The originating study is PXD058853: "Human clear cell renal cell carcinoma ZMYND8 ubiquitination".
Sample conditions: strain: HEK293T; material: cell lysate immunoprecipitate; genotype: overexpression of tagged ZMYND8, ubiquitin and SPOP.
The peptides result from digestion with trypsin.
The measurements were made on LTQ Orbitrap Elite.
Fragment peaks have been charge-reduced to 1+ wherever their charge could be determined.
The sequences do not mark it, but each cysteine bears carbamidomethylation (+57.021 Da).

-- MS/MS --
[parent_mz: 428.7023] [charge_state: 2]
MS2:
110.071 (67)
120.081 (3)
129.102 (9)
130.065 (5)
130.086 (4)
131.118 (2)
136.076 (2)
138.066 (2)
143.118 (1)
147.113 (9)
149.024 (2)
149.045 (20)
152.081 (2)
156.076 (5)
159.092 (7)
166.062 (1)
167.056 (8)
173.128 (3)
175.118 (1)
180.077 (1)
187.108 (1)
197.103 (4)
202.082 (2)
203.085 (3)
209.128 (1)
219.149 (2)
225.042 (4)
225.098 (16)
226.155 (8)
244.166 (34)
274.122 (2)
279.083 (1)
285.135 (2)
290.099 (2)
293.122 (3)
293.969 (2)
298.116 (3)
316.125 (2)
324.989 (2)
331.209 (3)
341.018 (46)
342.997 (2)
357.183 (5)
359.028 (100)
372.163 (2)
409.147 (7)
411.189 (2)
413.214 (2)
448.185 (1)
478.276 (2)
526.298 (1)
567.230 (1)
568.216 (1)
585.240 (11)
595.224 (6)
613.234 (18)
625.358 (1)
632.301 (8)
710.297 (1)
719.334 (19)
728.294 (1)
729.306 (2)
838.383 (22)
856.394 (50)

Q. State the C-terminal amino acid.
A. Residue: lysine (K).

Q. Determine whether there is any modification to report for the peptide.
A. No, there is none to report.

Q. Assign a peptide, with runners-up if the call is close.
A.
  HSSDWPK - probable, 95%

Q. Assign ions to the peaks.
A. [(110.071, "H immonium"), (129.102, "y1-H2O"), (130.086, "y1-NH3"), (147.113, "y1"), (159.092, "W immonium"), (197.103, "a2"), (225.098, "b2"), (226.155, "y2-H2O"), (244.166, "y2"), (290.099, "internal SSD"), (298.116, "b5-H2O++"), (409.147, "b4-H2O"), (413.214, "y3-NH3"), (585.240, "a5"), (595.224, "b5-H2O"), (613.234, "b5"), (632.301, "y5"), (710.297, "b6"), (719.334, "y6"), (856.394, "prec")]

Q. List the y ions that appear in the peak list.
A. y1, y2, y5 and y6.